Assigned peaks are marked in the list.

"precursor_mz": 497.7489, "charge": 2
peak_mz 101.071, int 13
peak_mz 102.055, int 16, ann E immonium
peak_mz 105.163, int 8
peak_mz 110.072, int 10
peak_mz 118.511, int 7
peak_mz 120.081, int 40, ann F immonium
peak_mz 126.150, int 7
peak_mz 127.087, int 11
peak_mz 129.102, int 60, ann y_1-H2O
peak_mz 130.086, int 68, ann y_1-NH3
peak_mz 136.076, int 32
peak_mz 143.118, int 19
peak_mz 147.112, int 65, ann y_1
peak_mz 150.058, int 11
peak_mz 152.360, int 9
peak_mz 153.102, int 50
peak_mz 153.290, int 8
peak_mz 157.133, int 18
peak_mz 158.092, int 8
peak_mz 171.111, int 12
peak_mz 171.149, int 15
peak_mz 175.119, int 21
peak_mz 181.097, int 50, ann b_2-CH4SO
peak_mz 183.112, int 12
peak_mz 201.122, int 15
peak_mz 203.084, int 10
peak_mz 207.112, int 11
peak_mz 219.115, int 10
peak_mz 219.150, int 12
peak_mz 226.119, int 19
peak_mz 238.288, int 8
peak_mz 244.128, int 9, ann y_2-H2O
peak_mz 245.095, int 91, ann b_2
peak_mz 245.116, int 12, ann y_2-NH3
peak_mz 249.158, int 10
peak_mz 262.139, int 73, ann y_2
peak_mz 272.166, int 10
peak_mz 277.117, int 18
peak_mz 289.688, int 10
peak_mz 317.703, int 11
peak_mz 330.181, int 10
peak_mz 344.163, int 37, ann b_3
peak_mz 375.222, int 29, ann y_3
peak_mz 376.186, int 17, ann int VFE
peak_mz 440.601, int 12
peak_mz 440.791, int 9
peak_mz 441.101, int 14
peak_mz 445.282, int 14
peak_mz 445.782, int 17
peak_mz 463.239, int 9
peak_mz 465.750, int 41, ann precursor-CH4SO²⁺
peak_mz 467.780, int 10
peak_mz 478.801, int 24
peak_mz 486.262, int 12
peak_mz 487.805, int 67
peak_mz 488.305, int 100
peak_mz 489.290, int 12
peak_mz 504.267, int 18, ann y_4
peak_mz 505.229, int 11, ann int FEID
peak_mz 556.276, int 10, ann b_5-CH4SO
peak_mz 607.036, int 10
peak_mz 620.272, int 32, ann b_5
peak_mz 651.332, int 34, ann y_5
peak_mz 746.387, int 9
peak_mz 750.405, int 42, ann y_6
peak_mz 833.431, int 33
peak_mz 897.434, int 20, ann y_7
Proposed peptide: PM(+15.99)VFEIDK
How sure: near certain, 99%
PTMs: oxidation on M2; Elemental formula: C45H71N9O14S; Calculated mass: 993.4841 Da; Precursor mass error: -0.9 ppm; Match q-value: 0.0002; Residues whose order the peaks leave open: none

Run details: Proteolysis was carried out with trypsin. Recorded with HCD fragmentation (instrument: Q Exactive HF).